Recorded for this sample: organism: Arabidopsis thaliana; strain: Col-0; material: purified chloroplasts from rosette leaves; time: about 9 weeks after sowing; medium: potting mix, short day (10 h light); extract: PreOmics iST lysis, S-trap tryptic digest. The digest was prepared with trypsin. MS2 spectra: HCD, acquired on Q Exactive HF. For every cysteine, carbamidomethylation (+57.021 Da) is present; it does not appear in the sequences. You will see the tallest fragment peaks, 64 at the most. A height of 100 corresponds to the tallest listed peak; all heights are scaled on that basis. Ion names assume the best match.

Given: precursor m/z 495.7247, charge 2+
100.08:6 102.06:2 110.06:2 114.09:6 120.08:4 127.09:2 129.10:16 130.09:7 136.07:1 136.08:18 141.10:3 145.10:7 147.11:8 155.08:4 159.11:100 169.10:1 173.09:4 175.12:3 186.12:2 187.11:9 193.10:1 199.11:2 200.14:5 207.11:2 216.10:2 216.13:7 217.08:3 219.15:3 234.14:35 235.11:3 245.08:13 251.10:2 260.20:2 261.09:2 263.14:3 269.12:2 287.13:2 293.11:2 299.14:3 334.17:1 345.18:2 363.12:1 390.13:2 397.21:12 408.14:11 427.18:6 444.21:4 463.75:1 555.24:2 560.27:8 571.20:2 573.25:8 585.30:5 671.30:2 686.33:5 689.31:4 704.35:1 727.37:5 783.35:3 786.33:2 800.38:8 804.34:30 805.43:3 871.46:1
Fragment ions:
mz,ion
147.11,y1+ +K
234.14,y2+ +S
397.21,y3+ +Y
560.27,y4+ +Y
689.31,y5+ +E
804.34,y6+ +D
187.11,b2+ +SV
129.10,y1-H2O+
130.09,y1-NH3+
216.13,y2-H2O+
671.30,y5-H2O+
786.33,y6-H2O+
169.10,b2-H2O+
159.11,a2+
217.08,int(DE-CO)
245.08,int(DE)
251.10,int(YS)
293.11,int(EY)
390.13,int(DEY-H2O)
408.14,int(DEY)
571.20,int(DEYY)
102.06,immonium E
136.08,immonium Y
Candidate: SVDEYYSK (confidence 99%)
Theoretical neutral mass: 989.4342 Da; Backbone bonds with an ion: 6 of 7; Precursor neutral mass: 989.435 Da